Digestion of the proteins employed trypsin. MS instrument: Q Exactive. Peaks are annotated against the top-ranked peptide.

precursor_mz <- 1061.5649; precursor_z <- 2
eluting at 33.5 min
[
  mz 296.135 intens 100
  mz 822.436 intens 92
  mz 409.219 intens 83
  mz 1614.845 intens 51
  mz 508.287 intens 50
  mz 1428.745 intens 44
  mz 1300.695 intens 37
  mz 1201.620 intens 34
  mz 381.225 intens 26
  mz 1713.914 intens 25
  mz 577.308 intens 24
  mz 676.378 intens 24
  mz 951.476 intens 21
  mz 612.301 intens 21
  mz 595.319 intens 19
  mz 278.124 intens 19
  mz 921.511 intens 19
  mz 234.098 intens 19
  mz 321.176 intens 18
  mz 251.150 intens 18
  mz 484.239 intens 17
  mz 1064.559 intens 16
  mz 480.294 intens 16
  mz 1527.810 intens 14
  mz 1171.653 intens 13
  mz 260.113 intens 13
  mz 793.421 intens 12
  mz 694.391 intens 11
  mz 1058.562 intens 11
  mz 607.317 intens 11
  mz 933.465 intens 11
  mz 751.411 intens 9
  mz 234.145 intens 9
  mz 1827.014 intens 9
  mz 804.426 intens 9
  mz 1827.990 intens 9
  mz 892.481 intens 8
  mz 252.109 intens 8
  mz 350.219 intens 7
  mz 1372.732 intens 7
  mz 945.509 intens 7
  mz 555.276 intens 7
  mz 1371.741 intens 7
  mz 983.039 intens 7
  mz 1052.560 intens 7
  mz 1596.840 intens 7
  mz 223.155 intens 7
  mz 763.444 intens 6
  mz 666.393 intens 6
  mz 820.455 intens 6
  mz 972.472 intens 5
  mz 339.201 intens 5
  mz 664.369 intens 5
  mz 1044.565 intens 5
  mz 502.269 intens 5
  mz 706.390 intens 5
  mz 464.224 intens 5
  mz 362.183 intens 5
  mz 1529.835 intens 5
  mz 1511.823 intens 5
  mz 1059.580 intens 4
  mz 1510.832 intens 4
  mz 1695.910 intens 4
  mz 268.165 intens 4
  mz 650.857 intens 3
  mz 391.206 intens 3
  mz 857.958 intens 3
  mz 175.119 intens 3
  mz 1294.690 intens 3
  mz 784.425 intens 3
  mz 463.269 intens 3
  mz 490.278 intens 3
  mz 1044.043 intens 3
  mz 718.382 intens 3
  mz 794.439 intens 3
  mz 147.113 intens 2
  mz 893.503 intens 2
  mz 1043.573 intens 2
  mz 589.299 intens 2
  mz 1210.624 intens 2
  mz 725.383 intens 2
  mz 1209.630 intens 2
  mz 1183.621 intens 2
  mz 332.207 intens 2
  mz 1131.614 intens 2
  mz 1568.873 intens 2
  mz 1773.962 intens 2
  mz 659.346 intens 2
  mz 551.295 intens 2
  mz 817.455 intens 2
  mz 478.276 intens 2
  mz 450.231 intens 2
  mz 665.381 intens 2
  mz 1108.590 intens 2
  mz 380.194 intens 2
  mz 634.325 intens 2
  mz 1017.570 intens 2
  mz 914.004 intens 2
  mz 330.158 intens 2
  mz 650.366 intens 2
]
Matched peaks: y1 147.113 | y2 234.145 | y3 321.176 | y4 484.239 | y5 555.276 | y6 612.301 | y7 725.383 | y9 951.476 | y10 1064.559 | y11 1201.620 | y13 1371.741 | y14 1428.745 | y15 1527.810 | y16 1614.845 | y17 1713.914 | y18 1827.014 | y18++ 914.004 | b3 296.135 | b4 409.219 | b5 508.287 | b6 595.319 | b7 694.391 | b8 751.411 | b9 822.436 | b10 921.511 | b11 1058.562 | b12 1171.653 | b13 1300.695 | b13++ 650.857 | b15 1510.832 | b16++ 784.425 | y9-H2O 933.465 | y11-H2O 1183.621 | y16-H2O 1596.840 | y17-H2O 1695.910 | b3-H2O 278.124 | b4-H2O 391.206 | b5-H2O 490.278 | b6-H2O 577.308 | b7-H2O 676.378 | b9-H2O 804.426 | b18-H2O++ 892.481 | a4 381.225 | a5 480.294 | a7 666.393 | precursor-H2O++ 1052.560 | internal HL-CO 223.155 | internal HL 251.150 | internal PLG 268.165 | internal PLGA 339.201 | internal HLV 350.219 | internal HLE-H2O 362.183 | internal HLE 380.194 | internal PLGAY 502.269 | internal PLGAYS 589.299 | b15 13C 1511.823
Possible sequences:
  GTHLVSVGAVHLEPLGAYSSK: 0.99
Modified residues: none
Formula: C95H152N26O29
Mass error: -3.1 ppm
Explained intensity: 83%
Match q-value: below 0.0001